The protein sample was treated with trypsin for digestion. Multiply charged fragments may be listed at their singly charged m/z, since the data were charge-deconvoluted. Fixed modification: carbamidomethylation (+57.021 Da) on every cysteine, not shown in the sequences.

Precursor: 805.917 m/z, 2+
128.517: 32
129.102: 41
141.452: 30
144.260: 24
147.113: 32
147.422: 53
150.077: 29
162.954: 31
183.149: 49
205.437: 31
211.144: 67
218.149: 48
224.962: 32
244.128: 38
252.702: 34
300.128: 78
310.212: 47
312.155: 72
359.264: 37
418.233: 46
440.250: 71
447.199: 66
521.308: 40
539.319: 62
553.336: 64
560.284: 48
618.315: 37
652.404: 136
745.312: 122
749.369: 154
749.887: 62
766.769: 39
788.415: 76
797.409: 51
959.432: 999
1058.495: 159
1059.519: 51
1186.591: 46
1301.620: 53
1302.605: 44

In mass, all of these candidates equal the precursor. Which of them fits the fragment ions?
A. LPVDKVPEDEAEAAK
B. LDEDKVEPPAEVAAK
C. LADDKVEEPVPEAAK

A, LPVDKVPEDEAEAAK.

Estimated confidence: 0.99
Peak annotations: 129.102 = y1-H2O | 147.113 = y1 | 183.149 = a2 | 211.144 = b2 | 218.149 = y2 | 244.128 = internal-DK | 310.212 = b3 | 312.155 = internal-PVD | 418.233 = y4 | 440.250 = internal-PVDK | 539.319 = internal-PVDKV | 553.336 = b5 | 618.315 = y6 | 652.404 = b6 | 749.369 = y14^2 | 797.409 = parent-NH3^2 | 959.432 = y9 | 1058.495 = y10 | 1186.591 = y11 | 1301.620 = y12